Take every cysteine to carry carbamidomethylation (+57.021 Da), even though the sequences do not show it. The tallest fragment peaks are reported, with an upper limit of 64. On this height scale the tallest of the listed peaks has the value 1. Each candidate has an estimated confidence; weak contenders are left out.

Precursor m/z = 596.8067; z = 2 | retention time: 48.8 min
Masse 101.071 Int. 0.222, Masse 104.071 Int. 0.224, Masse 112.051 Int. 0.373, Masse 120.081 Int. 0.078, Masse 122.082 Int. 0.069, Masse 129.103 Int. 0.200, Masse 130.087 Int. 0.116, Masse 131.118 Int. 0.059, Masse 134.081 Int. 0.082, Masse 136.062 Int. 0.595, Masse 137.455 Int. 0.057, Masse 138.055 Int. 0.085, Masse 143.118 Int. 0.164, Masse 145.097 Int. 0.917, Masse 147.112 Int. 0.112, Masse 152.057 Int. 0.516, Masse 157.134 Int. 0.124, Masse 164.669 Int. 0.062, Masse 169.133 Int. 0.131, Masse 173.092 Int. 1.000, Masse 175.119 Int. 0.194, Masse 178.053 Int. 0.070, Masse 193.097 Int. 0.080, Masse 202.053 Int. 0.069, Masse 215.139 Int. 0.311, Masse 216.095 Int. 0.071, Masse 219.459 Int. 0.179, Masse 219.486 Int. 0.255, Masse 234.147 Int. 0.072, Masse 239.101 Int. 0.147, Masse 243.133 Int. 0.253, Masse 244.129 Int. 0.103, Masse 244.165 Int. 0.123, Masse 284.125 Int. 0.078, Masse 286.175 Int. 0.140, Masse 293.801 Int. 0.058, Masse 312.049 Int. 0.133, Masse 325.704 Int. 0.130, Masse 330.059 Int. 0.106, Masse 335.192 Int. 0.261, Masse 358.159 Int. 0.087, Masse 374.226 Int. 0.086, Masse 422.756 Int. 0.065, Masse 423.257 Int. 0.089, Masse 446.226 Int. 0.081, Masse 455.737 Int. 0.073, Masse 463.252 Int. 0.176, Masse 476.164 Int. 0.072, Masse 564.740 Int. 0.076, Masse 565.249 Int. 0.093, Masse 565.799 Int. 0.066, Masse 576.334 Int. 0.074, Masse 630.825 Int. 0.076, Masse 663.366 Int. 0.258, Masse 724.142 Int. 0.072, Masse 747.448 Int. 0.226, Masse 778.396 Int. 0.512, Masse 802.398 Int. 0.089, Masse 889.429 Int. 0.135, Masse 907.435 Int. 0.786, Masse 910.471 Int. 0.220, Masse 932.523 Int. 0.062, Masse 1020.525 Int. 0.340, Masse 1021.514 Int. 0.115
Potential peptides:
* TAIEDSIQTSK | 99%
Precursor mass error: +0.5 ppm
Explained intensity: 51%
Cleavages seen: 9 of 10
From protein: Sterile alpha motif domain-containing protein 9 (SAMD9, Q5K651)
Protein positions: 77-87
Order not fixed by the main ion series: T1-A2
Marked peaks: imm(Q) 101.071, y(1)-H2O+ 129.103, y(1)-NH3+ 130.087, a(2)+ 145.097, y(1)+ 147.112, b(2)+ 173.092, internal IE-CO 215.139, y(2)+ 234.147, internal IE 243.133, b(3)+ 286.175, y(3)+ 335.192, internal IED 358.159, y(4)-NH3+ 446.226, y(4)+ 463.252, y(5)+ 576.334, y(6)+ 663.366, y(7)+ 778.396, y(8)-H2O+ 889.429, y(8)+ 907.435, y(9)+ 1020.525

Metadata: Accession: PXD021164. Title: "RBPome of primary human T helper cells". Species of origin: Homo sapiens. Recorded for this sample: material: CD4+ T helper cells (TH0 culture); treatment: UV crosslinking; extract: oligo-dT RNA interactome capture eluate, RNase treated. The peptides come from proteins digested with trypsin. Precursors were fragmented using HCD; instrument: Q Exactive HF.